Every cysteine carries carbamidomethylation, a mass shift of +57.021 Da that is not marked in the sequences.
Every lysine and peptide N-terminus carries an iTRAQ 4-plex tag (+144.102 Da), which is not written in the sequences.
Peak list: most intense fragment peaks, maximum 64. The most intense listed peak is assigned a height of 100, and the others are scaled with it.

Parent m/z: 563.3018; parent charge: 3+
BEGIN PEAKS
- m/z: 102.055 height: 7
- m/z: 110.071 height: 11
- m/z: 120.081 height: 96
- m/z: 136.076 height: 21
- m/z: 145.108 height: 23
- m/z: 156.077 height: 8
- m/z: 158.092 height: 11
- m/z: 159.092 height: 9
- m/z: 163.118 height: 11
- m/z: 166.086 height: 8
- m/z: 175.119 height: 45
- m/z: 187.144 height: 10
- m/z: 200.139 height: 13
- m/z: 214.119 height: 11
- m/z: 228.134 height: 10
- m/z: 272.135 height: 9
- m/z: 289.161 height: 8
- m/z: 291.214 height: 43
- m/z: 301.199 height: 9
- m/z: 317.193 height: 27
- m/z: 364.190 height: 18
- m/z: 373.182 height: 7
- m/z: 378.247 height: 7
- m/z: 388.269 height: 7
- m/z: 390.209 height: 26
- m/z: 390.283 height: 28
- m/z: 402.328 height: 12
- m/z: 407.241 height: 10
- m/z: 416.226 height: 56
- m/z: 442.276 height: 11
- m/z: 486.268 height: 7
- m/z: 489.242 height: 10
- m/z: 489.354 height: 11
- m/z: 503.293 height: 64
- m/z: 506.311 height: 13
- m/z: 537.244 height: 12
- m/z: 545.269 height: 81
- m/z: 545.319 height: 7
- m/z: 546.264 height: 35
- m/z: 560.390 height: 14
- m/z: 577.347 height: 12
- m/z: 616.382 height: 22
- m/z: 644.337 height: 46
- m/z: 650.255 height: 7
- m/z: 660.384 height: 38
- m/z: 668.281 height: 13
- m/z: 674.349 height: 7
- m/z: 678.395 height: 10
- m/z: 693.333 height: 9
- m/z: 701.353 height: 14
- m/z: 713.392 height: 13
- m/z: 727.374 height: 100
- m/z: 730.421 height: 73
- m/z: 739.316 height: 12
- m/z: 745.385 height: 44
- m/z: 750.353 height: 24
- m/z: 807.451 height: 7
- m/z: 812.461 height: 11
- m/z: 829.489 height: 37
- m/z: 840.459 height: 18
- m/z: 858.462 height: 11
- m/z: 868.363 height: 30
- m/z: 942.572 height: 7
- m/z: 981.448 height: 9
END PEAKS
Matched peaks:
291.214	y1 +K
390.283	y2 +V
489.354	y3 +V
560.390	y4 +A
537.244	b3 +YDN
668.281	b4 +M
739.316	b5 +A
868.363	b6 +E
981.448	b7 +L
102.055	E immonium
120.081	F immonium
136.076	Y immonium
145.108	cleaved tag
Top candidate: YDNMAELFAVVK, 99%
Modifications: only the fixed ones
Cleavages seen: 9 of 11
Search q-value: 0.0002
From protein: Vacuolar protein sorting-associated protein 28 homolog (Vps28, Q9D1C8)
Location: 36-47
Protein's organism: Mus musculus
Precursor neutral mass: 1686.884 Da
Order not fixed by the main ion series: Y1-N3

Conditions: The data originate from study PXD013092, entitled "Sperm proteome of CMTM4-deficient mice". The sample originates from Mus musculus. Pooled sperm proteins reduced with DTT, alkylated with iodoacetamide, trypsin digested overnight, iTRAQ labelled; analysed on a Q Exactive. Experimental condition: material: sperm; itraq mix: Cmtm4 knockout and wild type. Proteolysis was carried out with trypsin. The mass spectrometer used for acquisition was Q Exactive.